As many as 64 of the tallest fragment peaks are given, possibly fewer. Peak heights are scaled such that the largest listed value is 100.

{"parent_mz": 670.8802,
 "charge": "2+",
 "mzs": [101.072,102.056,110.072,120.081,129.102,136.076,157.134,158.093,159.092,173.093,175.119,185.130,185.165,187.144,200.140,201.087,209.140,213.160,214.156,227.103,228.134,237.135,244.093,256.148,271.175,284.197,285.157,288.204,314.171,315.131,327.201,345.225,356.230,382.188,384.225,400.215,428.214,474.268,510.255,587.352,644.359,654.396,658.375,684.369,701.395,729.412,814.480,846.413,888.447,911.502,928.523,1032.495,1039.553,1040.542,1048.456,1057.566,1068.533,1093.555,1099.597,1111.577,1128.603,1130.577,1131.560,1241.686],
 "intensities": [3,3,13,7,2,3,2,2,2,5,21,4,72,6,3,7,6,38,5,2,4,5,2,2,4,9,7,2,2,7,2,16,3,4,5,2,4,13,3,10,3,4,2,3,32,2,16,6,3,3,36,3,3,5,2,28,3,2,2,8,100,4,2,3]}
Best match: VIAENLNIEGLR
Confidence: 0.99
Competing matches: -
Modifications: none
Monoisotopic mass: 1339.7460 Da
Error: -0.1 ppm
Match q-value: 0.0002
Source protein: Translation initiation factor IF-2 (infB, A0ABY3YYQ4)
Residues: 964-975
Protein's organism: Streptomyces rimosus
Residues whose order the peaks leave open: none
Fragment matches:
E immonium: 102.056
internal-IA-CO: 157.134
y1-NH3: 158.093
internal-AE-CO: 173.093
y1: 175.119
internal-IA: 185.130
a2: 185.165
internal-NL-CO: 200.140
internal-AE: 201.087
b2: 213.160
internal-NL: 228.134
internal-EN: 244.093
y2-NH3: 271.175
b3: 284.197
y2: 288.204
internal-IAE: 314.171
internal-AEN: 315.131
y3: 345.225
internal-IAEN: 428.214
y4: 474.268
b5-NH3: 510.255
y5: 587.352
y6-NH3: 684.369
y6: 701.395
y7: 814.480
y8-NH3: 911.502
y8: 928.523
y9-H2O: 1039.553
y9-NH3: 1040.542
y9: 1057.566
y10-NH3: 1111.577
y10: 1128.603
y11: 1241.686

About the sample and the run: Species: Streptomyces rimosus subsp. rimosus. Sample conditions: material: cells. Digest: trypsin. Mass spectrometer: Q Exactive HF. Note that fragments of known charge are reported as if singly charged.